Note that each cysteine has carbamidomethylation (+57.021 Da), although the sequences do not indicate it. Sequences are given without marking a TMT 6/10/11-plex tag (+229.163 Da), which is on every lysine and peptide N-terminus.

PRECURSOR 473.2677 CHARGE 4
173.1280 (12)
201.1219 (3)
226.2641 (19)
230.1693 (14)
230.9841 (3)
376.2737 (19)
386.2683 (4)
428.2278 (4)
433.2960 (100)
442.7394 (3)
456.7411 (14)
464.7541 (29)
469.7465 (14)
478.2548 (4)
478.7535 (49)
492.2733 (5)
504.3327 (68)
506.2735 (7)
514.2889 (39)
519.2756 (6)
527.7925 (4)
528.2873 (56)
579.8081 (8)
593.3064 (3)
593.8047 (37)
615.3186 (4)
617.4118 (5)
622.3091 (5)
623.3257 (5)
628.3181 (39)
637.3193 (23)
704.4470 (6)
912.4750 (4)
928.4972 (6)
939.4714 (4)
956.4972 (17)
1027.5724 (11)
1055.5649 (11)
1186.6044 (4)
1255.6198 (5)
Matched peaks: y1 (376.2737), y2 (433.2960), y3 (504.3327), y4 (617.4118), y5 (704.4470), b1 (386.2683), b6++ (428.2278), b7 (956.4972), b7++ (478.7535), b8 (1055.5649), b8++ (528.2873), b9 (1186.6044), b9++ (593.8047), b10++ (637.3193), b7-NH3 (939.4714), b7-H2O++ (469.7465), b8-H2O++ (519.2756), b10-H2O (1255.6198), b10-H2O++ (628.3181), a7 (928.4972), a8 (1027.5724), internal TV-CO (173.1280), internal TV (201.1219), whole tag (230.1693)
Match: RPGEEGTVMSLAGK
Assignment confidence: 0.99
Matched intensity: 77%
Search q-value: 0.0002
Neutral mass: 1889.042 Da
Residues the ladder does not order: P2-G6

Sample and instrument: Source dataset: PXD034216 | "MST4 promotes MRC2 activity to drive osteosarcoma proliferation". Sample species: Homo sapiens. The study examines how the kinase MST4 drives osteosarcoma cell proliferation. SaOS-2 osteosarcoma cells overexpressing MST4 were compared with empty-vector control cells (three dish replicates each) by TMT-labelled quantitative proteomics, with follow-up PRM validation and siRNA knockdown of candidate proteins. Sample details: strain: SaOS-2; material: osteosarcoma cells; tmt mix: MST4 overexpression and empty vector control, three replicates each. Enzyme used for proteolysis: trypsin. The mass spectrometer used was Orbitrap Fusion, with HCD as the fragmentation method.